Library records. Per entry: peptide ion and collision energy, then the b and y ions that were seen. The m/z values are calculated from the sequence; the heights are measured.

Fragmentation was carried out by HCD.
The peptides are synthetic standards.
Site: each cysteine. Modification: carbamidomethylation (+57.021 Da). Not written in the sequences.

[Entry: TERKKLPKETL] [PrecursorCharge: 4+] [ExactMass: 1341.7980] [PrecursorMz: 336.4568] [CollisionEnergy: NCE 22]
132.10 0.12 (y1)
231.10 0.04 (b2)
322.20 0.05 (b5^2)
327.88 0.04 (b8^3)
370.89 0.07 (b9^3)
371.58 0.04 (y9^3)
378.74 0.10 (b6^2)
404.58 1.00 (b10^3)
414.59 0.06 (y10^3)
427.27 0.04 (b7^2)
490.29 0.02 (y4)
491.31 0.08 (b8^2)
555.84 0.12 (b9^2)
$$$$

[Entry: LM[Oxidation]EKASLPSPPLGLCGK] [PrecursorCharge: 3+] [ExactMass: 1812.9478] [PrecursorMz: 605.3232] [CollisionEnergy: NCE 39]
147.11 0.09 (y1)
204.13 0.10 (y2)
261.13 0.13 (b2)
338.67 0.02 (b6^2)
364.16 0.43 (y3)
372.71 0.34 (y7^2)
390.17 0.08 (b3)
395.21 0.02 (b7^2)
421.23 0.71 (y8^2)
477.25 0.08 (y4)
513.28 0.06 (y10^2)
518.26 0.05 (b4)
534.27 0.47 (y5)
589.30 0.06 (b5)
647.35 0.30 (y6)
676.33 0.11 (b6)
744.41 1.00 (y7)
789.42 0.15 (b7)
841.46 0.59 (y8)
928.49 0.10 (y9)
973.50 0.04 (b9)
1025.54 0.03 (y10)
$$$$

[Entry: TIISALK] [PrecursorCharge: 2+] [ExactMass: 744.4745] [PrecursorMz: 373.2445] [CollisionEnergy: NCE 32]
147.11 0.39 (y1)
215.14 0.24 (b2)
260.20 0.37 (y2)
331.23 0.19 (y3)
418.27 0.47 (y4)
531.35 1.00 (y5)
644.43 0.09 (y6)
$$$$

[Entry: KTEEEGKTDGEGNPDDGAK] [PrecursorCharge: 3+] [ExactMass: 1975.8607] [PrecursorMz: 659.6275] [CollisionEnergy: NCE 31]
147.11 0.15 (y1)
218.15 0.08 (y2)
230.15 0.08 (b2)
275.17 0.40 (y3)
301.64 0.05 (y6^2)
359.19 0.06 (b3)
390.20 0.30 (y4)
452.22 0.05 (b8^2)
488.24 0.05 (b4)
509.74 0.28 (b9^2)
602.28 0.64 (y6)
602.77 0.10 (b11^2)
617.28 0.10 (b5)
652.29 0.06 (y13^2)
674.30 0.11 (b6)
680.80 0.15 (y14^2)
688.30 0.16 (b13^2)
745.32 0.09 (y15^2)
773.34 0.34 (y8)
794.34 0.23 (b15^2)
802.39 0.08 (b7)
809.84 0.15 (y16^2)
851.86 0.26 (b16^2)
874.37 0.37 (y17^2)
902.39 0.12 (y9)
915.88 0.30 (b18^2)
924.89 1.00 (y18^2)
959.41 0.31 (y10)
1074.43 0.10 (y11)
1175.48 0.14 (y12)
$$$$

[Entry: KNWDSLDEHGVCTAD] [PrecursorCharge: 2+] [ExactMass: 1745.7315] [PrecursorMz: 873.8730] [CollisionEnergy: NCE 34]
134.04 0.05 (y1)
205.08 0.10 (y2)
243.15 0.39 (b2)
306.13 0.11 (y3)
429.22 0.22 (b3)
466.16 0.28 (y4)
544.25 0.32 (b4)
563.25 0.34 (b9^2)
565.23 0.06 (y5)
591.76 1.00 (b10^2)
622.25 0.03 (y6)
631.28 0.05 (b5)
641.30 0.42 (b11^2)
721.31 0.21 (b12^2)
744.37 0.10 (b6)
759.31 0.37 (y7)
771.84 0.06 (b13^2)
807.35 0.10 (b14^2)
859.39 0.27 (b7)
888.35 0.14 (y8)
988.44 0.17 (b8)
1003.38 0.13 (y9)
1116.46 0.06 (y10)
1125.50 0.20 (b9)
1182.52 0.09 (b10)
1203.49 0.17 (y11)
1281.59 0.15 (b11)
1318.52 0.12 (y12)
1504.60 0.05 (y13)
1618.64 0.02 (y14)
$$$$

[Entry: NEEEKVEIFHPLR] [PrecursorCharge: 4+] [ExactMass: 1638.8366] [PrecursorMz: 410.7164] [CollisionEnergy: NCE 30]
175.12 0.22 (y1)
193.13 0.22 (y3^2)
244.09 0.03 (b2)
261.66 0.22 (y4^2)
288.20 0.07 (y2)
335.20 0.17 (y5^2)
380.23 0.02 (y9^3)
385.26 1.00 (y3)
391.74 0.14 (y6^2)
423.24 0.02 (y10^3)
456.26 0.16 (y7^2)
505.79 0.16 (y8^2)
522.31 0.30 (y4)
569.84 0.03 (y9^2)
669.38 0.16 (y5)
782.47 0.04 (y6)
911.51 0.02 (y7)
$$$$

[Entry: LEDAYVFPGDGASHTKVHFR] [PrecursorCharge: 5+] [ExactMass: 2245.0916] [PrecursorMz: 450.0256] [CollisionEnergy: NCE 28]
175.12 0.06 (y1)
230.13 0.02 (y3^2)
243.13 0.04 (b2)
308.84 0.02 (y7^3)
322.19 0.04 (y2)
337.85 0.01 (y8^3)
343.71 0.02 (y5^2)
358.16 0.08 (b3)
380.54 0.03 (y10^3)
394.23 0.06 (y6^2)
418.88 0.02 (y11^3)
429.20 0.08 (b4)
437.89 0.05 (y12^3)
459.25 0.11 (y3)
462.76 0.05 (y7^2)
470.24 1.00 (y13^3)
506.28 0.06 (y8^2)
519.26 0.06 (y14^3)
541.80 0.02 (y9^2)
558.31 0.13 (y4)
570.31 0.21 (y10^2)
592.26 0.13 (b5)
627.82 0.13 (y11^2)
656.33 0.60 (y12^2)
686.41 0.09 (y5)
691.33 0.12 (b6)
691.33 0.12 (b19^3)
704.86 0.08 (y13^2)
787.46 0.12 (y6)
924.52 0.01 (y7)
1011.55 0.01 (y8)
$$$$

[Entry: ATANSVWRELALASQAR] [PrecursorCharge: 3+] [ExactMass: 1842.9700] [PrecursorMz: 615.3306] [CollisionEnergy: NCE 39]
173.09 0.32 (b2)
175.12 0.33 (y1)
244.13 0.01 (b3)
246.16 0.08 (y2)
358.17 0.04 (b4)
374.21 0.06 (y3)
443.73 0.02 (b8^2)
461.25 0.36 (y4)
508.25 0.05 (b9^2)
532.28 0.65 (y5)
544.27 0.01 (b6)
557.82 0.11 (y10^2)
645.37 0.46 (y6)
650.86 0.48 (y11^2)
700.39 0.29 (y12^2)
716.40 0.51 (y7)
743.91 0.53 (y13^2)
800.93 0.71 (y14^2)
829.49 0.16 (y8)
836.45 1.00 (y15^2)
886.45 0.03 (b8)
886.97 0.11 (y16^2)
958.53 0.18 (y9)
1015.50 0.10 (b9)
1128.58 0.04 (b10)
1199.62 0.06 (b11)
1312.70 0.01 (b12)
1399.78 0.01 (y12)
1470.77 0.02 (b14)
$$$$